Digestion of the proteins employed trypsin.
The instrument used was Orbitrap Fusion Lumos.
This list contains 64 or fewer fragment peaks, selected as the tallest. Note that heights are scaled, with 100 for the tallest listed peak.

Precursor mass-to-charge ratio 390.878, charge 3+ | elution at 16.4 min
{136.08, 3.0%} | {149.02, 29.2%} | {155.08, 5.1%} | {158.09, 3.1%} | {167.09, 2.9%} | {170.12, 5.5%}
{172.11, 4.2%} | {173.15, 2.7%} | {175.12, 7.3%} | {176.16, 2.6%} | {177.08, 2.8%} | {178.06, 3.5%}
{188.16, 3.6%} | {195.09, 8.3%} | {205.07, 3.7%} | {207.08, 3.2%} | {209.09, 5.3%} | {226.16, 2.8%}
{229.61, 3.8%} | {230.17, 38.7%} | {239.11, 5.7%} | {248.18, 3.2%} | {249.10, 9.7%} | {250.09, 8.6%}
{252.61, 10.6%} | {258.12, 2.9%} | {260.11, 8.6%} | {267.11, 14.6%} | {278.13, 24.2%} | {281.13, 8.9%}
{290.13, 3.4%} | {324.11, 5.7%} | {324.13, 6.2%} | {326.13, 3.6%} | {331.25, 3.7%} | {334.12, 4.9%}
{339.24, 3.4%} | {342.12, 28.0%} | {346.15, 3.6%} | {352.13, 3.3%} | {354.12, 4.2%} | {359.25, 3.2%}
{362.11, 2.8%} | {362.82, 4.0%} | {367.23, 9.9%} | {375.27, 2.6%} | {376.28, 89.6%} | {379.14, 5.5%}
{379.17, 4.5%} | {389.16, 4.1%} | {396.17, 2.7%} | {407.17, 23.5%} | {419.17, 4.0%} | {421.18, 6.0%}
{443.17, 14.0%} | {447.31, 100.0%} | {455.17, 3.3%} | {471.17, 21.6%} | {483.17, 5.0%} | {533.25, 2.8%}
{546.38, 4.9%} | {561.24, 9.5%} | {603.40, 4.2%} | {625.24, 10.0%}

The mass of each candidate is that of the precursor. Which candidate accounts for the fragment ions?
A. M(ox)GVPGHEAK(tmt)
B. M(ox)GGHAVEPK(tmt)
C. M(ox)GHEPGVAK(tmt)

Option: C; peptide: M(ox)GHEPGVAK(tmt).

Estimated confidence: 85%
Other possibilities: MGHEP(ox)GVAK(tmt)	5%
Peaks accounted for for the first candidate:
155.08: internal PG
167.09: internal GH-28
195.09: internal GH
230.17: tag ion
239.11: internal HE-28
249.10: internal HE-18
267.11: internal HE
278.13: b3-64
324.11: b3-18
324.13: internal GHE
342.12: b3
359.25: y1-17
376.28: y1
407.17: b4-64
421.18: internal GHEP
443.17: a4
447.31: y2
471.17: b4
546.38: y3
561.24: b6-64
603.40: y4
625.24: b6